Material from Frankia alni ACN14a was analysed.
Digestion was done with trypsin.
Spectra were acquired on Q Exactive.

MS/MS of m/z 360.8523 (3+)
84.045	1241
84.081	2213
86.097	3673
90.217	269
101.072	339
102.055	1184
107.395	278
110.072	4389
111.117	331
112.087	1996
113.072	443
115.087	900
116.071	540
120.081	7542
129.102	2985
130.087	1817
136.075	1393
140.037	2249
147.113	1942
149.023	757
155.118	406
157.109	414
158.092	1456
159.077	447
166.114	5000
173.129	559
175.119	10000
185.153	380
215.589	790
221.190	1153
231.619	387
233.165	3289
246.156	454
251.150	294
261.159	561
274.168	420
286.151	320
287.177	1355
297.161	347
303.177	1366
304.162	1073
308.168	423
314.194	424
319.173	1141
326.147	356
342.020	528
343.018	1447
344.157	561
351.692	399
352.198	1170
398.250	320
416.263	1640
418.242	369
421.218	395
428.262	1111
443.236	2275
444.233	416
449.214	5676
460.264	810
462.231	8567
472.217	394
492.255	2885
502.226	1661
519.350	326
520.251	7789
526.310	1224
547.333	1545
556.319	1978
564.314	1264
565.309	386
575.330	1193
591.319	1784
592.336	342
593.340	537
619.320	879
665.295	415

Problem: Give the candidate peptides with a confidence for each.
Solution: RYEAVTGER
Conf.: 0.99
Alternatives: none in contention

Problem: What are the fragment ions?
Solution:
175.119 y1
304.162 y2
462.231 y4
231.619 y4^2
449.214 b3
520.251 b4
619.320 b5
157.109 y1-H2O
158.092 y1-NH3
286.151 y2-H2O
344.157 y3-NH3
421.218 a3
492.255 a4
84.045 imm E-H2O
102.055 imm E
112.087 imm R-NH3
136.075 imm Y

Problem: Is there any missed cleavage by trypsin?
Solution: After R1; 1 in total.

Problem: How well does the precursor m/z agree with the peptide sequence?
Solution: Referenced to the computed m/z of 360.8526, the error is -0.8 ppm.

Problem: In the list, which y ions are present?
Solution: y1, y2 and y4.

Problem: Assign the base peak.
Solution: m/z 175.119 is y1: the last residue (R), charge 1+.